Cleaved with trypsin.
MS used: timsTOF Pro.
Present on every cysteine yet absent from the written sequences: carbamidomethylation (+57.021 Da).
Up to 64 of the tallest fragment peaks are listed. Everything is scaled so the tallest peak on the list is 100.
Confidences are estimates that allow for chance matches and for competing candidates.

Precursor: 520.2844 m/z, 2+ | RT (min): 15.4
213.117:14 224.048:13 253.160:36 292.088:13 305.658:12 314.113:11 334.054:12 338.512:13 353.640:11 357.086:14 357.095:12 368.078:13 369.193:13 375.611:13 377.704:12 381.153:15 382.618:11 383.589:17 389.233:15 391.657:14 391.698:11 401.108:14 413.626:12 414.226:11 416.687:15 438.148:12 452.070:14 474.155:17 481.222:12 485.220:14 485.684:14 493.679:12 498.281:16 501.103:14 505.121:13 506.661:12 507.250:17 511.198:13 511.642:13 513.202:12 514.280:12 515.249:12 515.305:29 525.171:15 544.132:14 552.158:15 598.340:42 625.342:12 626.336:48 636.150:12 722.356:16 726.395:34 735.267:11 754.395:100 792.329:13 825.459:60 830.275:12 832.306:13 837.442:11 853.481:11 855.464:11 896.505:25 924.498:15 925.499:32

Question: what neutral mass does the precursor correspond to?
The calculation (m/z − 1.00728) × 2 returns 1038.554 Da.

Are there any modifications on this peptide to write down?
No, none to report.

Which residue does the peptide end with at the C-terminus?
The residue is proline (P).

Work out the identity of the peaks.
b6+ 754.395 | b5+ 626.336 | a5+ 598.340 | b2-NH3+ 253.160 | a8+ 896.505 | b4+ 498.281 | b8+ 924.498 | b6-NH3++ 369.193 | b6++ 377.704 | y4+ 414.226

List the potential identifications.
#1 LRPMQQVAP | 95%

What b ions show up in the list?
b4, b5, b6 and b8.